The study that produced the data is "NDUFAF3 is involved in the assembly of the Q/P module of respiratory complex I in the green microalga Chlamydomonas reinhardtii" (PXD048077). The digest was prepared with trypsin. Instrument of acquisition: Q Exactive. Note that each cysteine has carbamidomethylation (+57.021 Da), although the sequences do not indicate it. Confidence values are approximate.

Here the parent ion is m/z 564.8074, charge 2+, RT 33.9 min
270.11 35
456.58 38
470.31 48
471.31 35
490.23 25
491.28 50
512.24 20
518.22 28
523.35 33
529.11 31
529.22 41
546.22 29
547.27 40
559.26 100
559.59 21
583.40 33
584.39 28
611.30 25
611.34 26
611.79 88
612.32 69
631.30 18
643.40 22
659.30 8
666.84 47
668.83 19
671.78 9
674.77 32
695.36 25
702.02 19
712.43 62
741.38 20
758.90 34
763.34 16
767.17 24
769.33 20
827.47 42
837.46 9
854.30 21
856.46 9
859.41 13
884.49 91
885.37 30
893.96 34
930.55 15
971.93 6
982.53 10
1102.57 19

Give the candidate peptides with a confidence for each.
FPGDEIPVVR
Probability: 0.99
Lower-ranked matches: none close

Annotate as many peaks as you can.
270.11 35 none
456.58 38 none
470.31 48 y4
471.31 35 none
490.23 25 none
491.28 50 y9(2+)
512.24 20 none
518.22 28 a5
523.35 33 none
529.11 31 none
529.22 41 none
546.22 29 b5
547.27 40 none
559.26 100 none
559.59 21 none
583.40 33 y5
584.39 28 none
611.30 25 none
611.34 26 none
611.79 88 none
612.32 69 none
631.30 18 none
643.40 22 none
659.30 8 b6
666.84 47 none
668.83 19 none
671.78 9 none
674.77 32 none
695.36 25 none
702.02 19 none
712.43 62 y6
741.38 20 none
758.90 34 none
763.34 16 none
767.17 24 none
769.33 20 none
827.47 42 y7
837.46 9 none
854.30 21 none
856.46 9 none
859.41 13 none
884.49 91 y8
885.37 30 none
893.96 34 none
930.55 15 none
971.93 6 none
982.53 10 none
1102.57 19 none

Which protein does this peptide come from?
Elongation factor Tu (CHLRE_06g259150v5, A0A2K3DML6), residues 211 to 220.